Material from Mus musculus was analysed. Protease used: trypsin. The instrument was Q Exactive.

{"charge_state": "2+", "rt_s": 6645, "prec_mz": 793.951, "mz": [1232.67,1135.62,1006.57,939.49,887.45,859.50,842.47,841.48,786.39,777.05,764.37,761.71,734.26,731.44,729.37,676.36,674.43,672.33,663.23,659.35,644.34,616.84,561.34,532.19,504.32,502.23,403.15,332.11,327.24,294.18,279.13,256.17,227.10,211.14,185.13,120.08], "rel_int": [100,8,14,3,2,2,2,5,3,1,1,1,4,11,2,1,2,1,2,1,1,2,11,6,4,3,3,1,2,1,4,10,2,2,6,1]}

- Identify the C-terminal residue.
  K (lysine).

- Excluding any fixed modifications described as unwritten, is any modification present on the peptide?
  No, nothing to report.

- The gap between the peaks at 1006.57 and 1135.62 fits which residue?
  Measured gap 129.05 versus residue mass 129.04: a match to glutamate (E).

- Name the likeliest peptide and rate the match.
  LAAVPEFQGLGPLFK, probability 99%

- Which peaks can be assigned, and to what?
  F immonium = 120.08, b2 = 185.13, internal-PL = 211.14, internal-PE = 227.10, b3 = 256.17, y2 = 294.18, internal-PEFQ = 502.23, y4 = 504.32, y5 = 561.34, y11++ = 616.84, internal-PEFQGL = 672.33, y6 = 674.43, y7 = 731.44, y9 = 1006.57, y10 = 1135.62, y11 = 1232.67

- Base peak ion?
  m/z 1232.67 = y11; the last 11 residues (PEFQGLGPLFK), charge 1+.